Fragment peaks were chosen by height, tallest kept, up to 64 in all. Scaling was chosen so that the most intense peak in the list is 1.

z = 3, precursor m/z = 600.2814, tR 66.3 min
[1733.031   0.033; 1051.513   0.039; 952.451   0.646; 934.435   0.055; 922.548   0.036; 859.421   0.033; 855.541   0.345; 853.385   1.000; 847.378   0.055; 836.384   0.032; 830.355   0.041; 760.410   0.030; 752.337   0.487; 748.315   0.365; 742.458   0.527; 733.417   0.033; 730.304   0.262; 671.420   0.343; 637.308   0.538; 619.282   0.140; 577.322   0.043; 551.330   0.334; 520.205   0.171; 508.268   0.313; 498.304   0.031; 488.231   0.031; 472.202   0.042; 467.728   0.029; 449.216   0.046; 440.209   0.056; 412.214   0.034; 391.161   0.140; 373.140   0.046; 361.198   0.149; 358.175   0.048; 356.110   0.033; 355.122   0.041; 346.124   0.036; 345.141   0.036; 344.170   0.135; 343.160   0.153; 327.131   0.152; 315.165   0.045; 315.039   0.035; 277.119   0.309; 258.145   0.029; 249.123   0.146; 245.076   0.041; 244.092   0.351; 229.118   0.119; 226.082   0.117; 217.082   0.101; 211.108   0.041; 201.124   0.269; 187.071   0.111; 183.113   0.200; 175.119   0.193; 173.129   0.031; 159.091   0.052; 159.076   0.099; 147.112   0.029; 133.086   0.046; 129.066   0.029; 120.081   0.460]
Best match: EVFENEVVTDEFWR
Confidence: 0.99
Other possibilities: none
Chemical formula: C82H115N19O27; Calculated mass: 1797.8210 Da; Error: +0.8 ppm; Organism: Homo sapiens
Ions assigned:
120.081 → immonium F
159.091 → immonium W
175.119 → y1
201.124 → a2
211.108 → b2-H2O
217.082 → int. TD
226.082 → int. EN-H2O
229.118 → b2
244.092 → int. EN
245.076 → int. DE
249.123 → int. FE-CO
277.119 → int. FE
343.160 → int. NEV
344.170 → y2-NH3
346.124 → int. TDE
358.175 → b3-H2O
361.198 → y2
391.161 → int. FEN
467.728 → y7-H2O^2
472.202 → int. ENEV
508.268 → y3
520.205 → int. FENE
637.308 → y4
730.304 → b6-H2O
748.315 → b6
752.337 → y5
830.355 → b7-NH3
847.378 → b7
853.385 → y6
934.435 → y7-H2O
952.451 → y7
1051.513 → y8

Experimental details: Species: Homo sapiens. Protease used: trypsin. Which fragmentation method? HCD.